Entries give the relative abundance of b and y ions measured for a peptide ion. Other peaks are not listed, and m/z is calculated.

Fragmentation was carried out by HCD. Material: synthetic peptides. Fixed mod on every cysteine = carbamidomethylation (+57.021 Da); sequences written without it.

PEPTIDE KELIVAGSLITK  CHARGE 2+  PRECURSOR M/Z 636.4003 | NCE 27
moz:248.160, i:333, assignment:y2 | moz:258.145, i:222, assignment:b2 | moz:371.229, i:222, assignment:b3 | moz:484.313, i:333, assignment:b4 | moz:583.381, i:222, assignment:b5
moz:618.382, i:444, assignment:y6 | moz:654.419, i:222, assignment:b6 | moz:689.419, i:667, assignment:y7 | moz:788.488, i:1000, assignment:y8 | moz:901.572, i:444, assignment:y9
moz:911.556, i:111, assignment:b9 | moz:1014.656, i:556, assignment:y10 | moz:1024.640, i:222, assignment:b10 | moz:1143.698, i:444, assignment:y11

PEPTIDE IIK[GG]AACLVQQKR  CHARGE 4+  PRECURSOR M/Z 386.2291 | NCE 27
moz:175.119, i:260, assignment:y1 | moz:227.175, i:140, assignment:b2 | moz:235.160, i:100, assignment:b3^2+ | moz:280.169, i:80, assignment:y4^2+ | moz:303.214, i:150, assignment:y2
moz:329.703, i:270, assignment:y5^2+ | moz:431.272, i:280, assignment:y3 | moz:439.247, i:260, assignment:y10^3+ | moz:466.261, i:580, assignment:y7^2+ | moz:476.942, i:210, assignment:y11^3+
moz:501.779, i:460, assignment:y8^2+ | moz:537.298, i:640, assignment:y9^2+ | moz:559.331, i:1000, assignment:y4 | moz:658.399, i:600, assignment:y5 | moz:771.484, i:180, assignment:y6
moz:931.514, i:90, assignment:y7 | moz:1073.588, i:70, assignment:y9

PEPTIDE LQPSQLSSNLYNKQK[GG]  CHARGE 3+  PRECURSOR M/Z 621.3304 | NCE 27
moz:242.150, i:250, assignment:b2 | moz:261.156, i:70, assignment:y1 | moz:389.214, i:40, assignment:y2 | moz:397.711, i:10, assignment:y5^2+ | moz:426.235, i:40, assignment:b4
moz:517.309, i:40, assignment:y3 | moz:554.293, i:10, assignment:b5 | moz:598.307, i:10, assignment:y9^2+ | moz:631.352, i:100, assignment:y4 | moz:718.878, i:20, assignment:y11^2+
moz:737.388, i:10, assignment:b13^2+ | moz:762.394, i:10, assignment:y12^2+ | moz:794.416, i:130, assignment:y5 | moz:810.921, i:1000, assignment:y13^2+ | moz:907.500, i:30, assignment:y6
moz:955.484, i:20, assignment:b9 | moz:1021.543, i:30, assignment:y7 | moz:1108.575, i:30, assignment:y8 | moz:1195.607, i:60, assignment:y9 | moz:1308.691, i:20, assignment:y10

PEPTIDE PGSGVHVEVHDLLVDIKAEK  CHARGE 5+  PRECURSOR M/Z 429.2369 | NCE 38
moz:147.113, i:490, assignment:y1 | moz:155.081, i:180, assignment:b2 | moz:238.147, i:50, assignment:y4^2+ | moz:242.114, i:100, assignment:b3 | moz:268.135, i:330, assignment:b6^2+
moz:276.155, i:240, assignment:y2 | moz:294.689, i:230, assignment:y5^2+ | moz:299.135, i:240, assignment:b4 | moz:317.669, i:80, assignment:b7^2+ | moz:333.838, i:240, assignment:b10^3+
moz:347.193, i:950, assignment:y3 | moz:352.203, i:30, assignment:y6^2+ | moz:372.181, i:660, assignment:b11^3+ | moz:382.190, i:390, assignment:b8^2+ | moz:398.203, i:270, assignment:b5
moz:409.875, i:40, assignment:b12^3+ | moz:431.725, i:160, assignment:b9^2+ | moz:475.287, i:710, assignment:y4 | moz:500.254, i:260, assignment:b10^2+ | moz:535.262, i:240, assignment:b6
moz:557.767, i:1000, assignment:b11^2+ | moz:588.372, i:100, assignment:y5 | moz:614.309, i:70, assignment:b12^2+ | moz:634.331, i:100, assignment:b7 | moz:703.398, i:150, assignment:y6
moz:763.373, i:220, assignment:b8 | moz:802.467, i:100, assignment:y7 | moz:834.441, i:20, assignment:b16^2+ | moz:862.442, i:200, assignment:b9 | moz:915.551, i:30, assignment:y8
moz:1114.528, i:20, assignment:b11

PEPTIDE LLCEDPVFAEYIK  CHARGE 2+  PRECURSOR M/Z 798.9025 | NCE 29
moz:147.113, i:80, assignment:y1 | moz:227.175, i:210, assignment:b2 | moz:260.197, i:60, assignment:y2 | moz:387.206, i:190, assignment:b3 | moz:423.260, i:130, assignment:y3
moz:483.768, i:50, assignment:y8^2+ | moz:516.249, i:30, assignment:b4 | moz:541.282, i:10, assignment:y9^2+ | moz:552.303, i:120, assignment:y4 | moz:623.340, i:190, assignment:y5
moz:631.276, i:70, assignment:b5 | moz:685.818, i:180, assignment:y11^2+ | moz:742.361, i:20, assignment:y12^2+ | moz:770.408, i:250, assignment:y6 | moz:827.397, i:20, assignment:b7
moz:869.477, i:70, assignment:y7 | moz:966.529, i:1000, assignment:y8 | moz:1081.556, i:430, assignment:y9 | moz:1174.545, i:10, assignment:b10 | moz:1210.599, i:310, assignment:y10
moz:1370.630, i:390, assignment:y11 | moz:1483.714, i:10, assignment:y12

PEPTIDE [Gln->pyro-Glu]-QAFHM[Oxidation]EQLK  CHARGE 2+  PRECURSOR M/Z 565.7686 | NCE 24
moz:147.113, i:650, assignment:y1 | moz:260.197, i:350, assignment:y2 | moz:388.255, i:200, assignment:y3 | moz:401.200, i:1000, assignment:y6^2+ | moz:436.174, i:140, assignment:b7^2+
moz:467.204, i:580, assignment:b4 | moz:474.734, i:530, assignment:y7^2+ | moz:492.716, i:40, assignment:b8^2+ | moz:517.298, i:280, assignment:y4 | moz:614.239, i:190, assignment:b5
moz:664.333, i:720, assignment:y5 | moz:743.282, i:210, assignment:b6 | moz:801.392, i:110, assignment:y6 | moz:871.340, i:490, assignment:b7 | moz:984.424, i:630, assignment:b8

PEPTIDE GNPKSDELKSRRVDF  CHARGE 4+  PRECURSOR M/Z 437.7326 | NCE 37
moz:166.086, i:90, assignment:y1 | moz:172.072, i:230, assignment:b2 | moz:281.113, i:20, assignment:y2 | moz:340.870, i:30, assignment:y8^3+ | moz:390.212, i:50, assignment:y6^2+
moz:451.237, i:20, assignment:y11^3+ | moz:454.259, i:180, assignment:y7^2+ | moz:493.935, i:40, assignment:y12^3+ | moz:510.801, i:210, assignment:y8^2+ | moz:526.286, i:160, assignment:y13^3+
moz:528.281, i:10, assignment:b14^3+ | moz:536.283, i:40, assignment:y4 | moz:575.322, i:360, assignment:y9^2+ | moz:632.836, i:140, assignment:y10^2+ | moz:676.352, i:1000, assignment:y11^2+
moz:740.399, i:590, assignment:y12^2+ | moz:788.926, i:20, assignment:y13^2+

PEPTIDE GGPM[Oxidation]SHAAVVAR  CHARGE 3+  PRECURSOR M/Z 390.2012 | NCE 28
moz:115.050, i:408, assignment:b2 | moz:173.116, i:20, assignment:y3^2+ | moz:175.119, i:245, assignment:y1 | moz:212.103, i:102, assignment:b3 | moz:222.650, i:61, assignment:y4^2+
moz:246.156, i:265, assignment:y2 | moz:292.118, i:82, assignment:b6^2+ | moz:293.687, i:41, assignment:y6^2+ | moz:327.637, i:61, assignment:b7^2+ | moz:345.224, i:918, assignment:y3
moz:359.138, i:20, assignment:b4 | moz:362.217, i:286, assignment:y7^2+ | moz:363.155, i:41, assignment:b8^2+ | moz:405.733, i:429, assignment:y8^2+ | moz:444.293, i:959, assignment:y4
moz:479.250, i:755, assignment:y9^2+ | moz:515.330, i:857, assignment:y5 | moz:527.777, i:1000, assignment:y10^2+ | moz:556.287, i:41, assignment:y11^2+ | moz:583.229, i:41, assignment:b6
moz:586.367, i:571, assignment:y6 | moz:723.426, i:82, assignment:y7 | moz:725.304, i:41, assignment:b8 | moz:810.458, i:163, assignment:y8